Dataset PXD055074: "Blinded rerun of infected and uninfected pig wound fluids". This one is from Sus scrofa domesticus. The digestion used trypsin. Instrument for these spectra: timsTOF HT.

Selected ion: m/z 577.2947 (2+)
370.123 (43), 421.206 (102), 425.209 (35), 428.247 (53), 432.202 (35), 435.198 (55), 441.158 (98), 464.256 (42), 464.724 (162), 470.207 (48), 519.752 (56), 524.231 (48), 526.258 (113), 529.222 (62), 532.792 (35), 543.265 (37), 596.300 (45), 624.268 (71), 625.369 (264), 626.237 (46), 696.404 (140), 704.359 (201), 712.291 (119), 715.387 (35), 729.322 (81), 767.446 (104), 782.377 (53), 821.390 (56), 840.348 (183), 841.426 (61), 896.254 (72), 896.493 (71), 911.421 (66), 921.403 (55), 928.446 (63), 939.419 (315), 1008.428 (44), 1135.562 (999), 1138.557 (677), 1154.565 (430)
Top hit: QEEAAGGPVAPK
Chance of being right: 0.90
Modifications: none
Formula: C49H80N14O18
Error: -2.3 ppm
Share of listed intensity explained: 17%
Peaks accounted for: 370.12 -> b3-NH3, 441.16 -> b4-NH3, 529.22 -> b5, 625.37 -> y7, 626.24 -> b7-NH3, 696.40 -> y8, 767.45 -> y9, 821.39 -> b9-H2O, 896.49 -> y10